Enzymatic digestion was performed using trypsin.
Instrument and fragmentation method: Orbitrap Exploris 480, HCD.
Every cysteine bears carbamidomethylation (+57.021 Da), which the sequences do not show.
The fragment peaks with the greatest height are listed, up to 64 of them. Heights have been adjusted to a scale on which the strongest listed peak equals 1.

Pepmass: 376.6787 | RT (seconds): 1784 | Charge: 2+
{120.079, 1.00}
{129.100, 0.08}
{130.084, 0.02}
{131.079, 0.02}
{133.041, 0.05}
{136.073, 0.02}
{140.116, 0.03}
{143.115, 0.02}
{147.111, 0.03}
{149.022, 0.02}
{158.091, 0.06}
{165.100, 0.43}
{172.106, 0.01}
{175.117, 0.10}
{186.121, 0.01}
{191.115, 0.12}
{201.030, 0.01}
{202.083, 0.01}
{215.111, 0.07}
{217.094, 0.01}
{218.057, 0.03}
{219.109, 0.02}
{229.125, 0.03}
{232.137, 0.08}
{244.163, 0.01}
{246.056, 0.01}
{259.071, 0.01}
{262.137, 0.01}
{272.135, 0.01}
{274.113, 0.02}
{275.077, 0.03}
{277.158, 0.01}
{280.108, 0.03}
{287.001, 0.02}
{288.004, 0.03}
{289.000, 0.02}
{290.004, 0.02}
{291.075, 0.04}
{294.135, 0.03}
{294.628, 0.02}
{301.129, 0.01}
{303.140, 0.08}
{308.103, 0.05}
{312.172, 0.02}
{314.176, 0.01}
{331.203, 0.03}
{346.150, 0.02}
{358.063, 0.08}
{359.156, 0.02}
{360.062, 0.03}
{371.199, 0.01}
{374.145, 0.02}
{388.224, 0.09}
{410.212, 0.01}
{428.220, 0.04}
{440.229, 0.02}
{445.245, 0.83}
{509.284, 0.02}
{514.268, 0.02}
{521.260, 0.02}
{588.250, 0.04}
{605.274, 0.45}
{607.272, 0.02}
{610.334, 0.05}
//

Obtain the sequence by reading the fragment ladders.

The precursor at m/z 376.6787, charge 2+, has a neutral mass of 751.343 Da.

Take water plus a proton (19.018) as the start and read the y series from the C-terminus:
y1 175.117: +156.099 = R
y2 232.137: +57.020 = G
y3 331.203: +99.066 = V
y4 388.224: +57.021 = G
y5 445.245: +57.021 = G
y6 605.274: +160.029 = C(+57.02)
The whole peptide (MH+) lies 147.08 above the last y ion, matching F

FCGGVGR matches; calculated mass 751.344 Da.

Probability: 0.99
Annotation: 175.117 y1 | 232.137 y2 | 331.203 y3 | 388.224 y4 | 445.245 y5 | 605.274 y6 | 303.140 y6²⁺ | 308.103 b2 | 158.091 y1-NH3 | 215.111 y2-NH3 | 314.176 y3-NH3 | 371.199 y4-NH3 | 428.220 y5-NH3 | 588.250 y6-NH3 | 294.628 y6-NH3²⁺ | 280.108 a2 | 218.057 CG internal | 275.077 CGG internal | 374.145 CGGV internal | 120.079 imm. F | 133.041 imm. C(cam)